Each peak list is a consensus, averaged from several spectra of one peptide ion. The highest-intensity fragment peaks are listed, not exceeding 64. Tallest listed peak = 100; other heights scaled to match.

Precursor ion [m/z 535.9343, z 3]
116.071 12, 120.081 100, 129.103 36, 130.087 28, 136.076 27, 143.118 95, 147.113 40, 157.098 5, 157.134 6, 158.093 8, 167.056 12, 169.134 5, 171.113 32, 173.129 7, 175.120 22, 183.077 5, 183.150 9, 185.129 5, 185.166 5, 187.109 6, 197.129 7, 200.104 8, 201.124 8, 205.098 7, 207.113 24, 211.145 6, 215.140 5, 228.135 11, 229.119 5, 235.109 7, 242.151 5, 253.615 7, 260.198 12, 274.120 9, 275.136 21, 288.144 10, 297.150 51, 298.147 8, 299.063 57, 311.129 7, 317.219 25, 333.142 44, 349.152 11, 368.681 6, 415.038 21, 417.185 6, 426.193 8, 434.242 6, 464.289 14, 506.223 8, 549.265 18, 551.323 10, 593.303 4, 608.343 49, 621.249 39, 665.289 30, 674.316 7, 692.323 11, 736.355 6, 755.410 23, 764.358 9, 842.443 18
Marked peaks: 147.113 -> y1+ | 260.198 -> y2+ | 317.219 -> y3+ | 464.289 -> y4+ | 551.323 -> y5+ | 608.343 -> y6+ | 755.410 -> y7+ | 842.443 -> y8+ | 171.113 -> b2+ | 242.151 -> b3+ | 665.289 -> b7+ | 764.358 -> b8+ | 129.103 -> y1-H2O+ | 130.087 -> y1-NH3+ | 674.316 -> y13-NH3++ | 143.118 -> a2+ | 736.355 -> a8+ | 157.134 -> int. LA-CO | 185.129 -> int. LA | 187.109 -> int. VS | 200.104 -> int. AQ | 205.098 -> int. FG | 207.113 -> int. SF-CO | 235.109 -> int. SF | 349.152 -> int. GSFG | 120.081 -> immonium F
Match: GLAQGTDVSFGSFGLK plus a sodium ion in place of a proton (+21.982 Da), site not determined
Reliability: 0.99
Other candidates: none close
Protein match: Large ribosomal subunit protein uL16 (rplP, P0ADY7) | Residues: 19-34

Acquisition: The sample analysed here came from Escherichia coli. Fragmentation was done with HCD.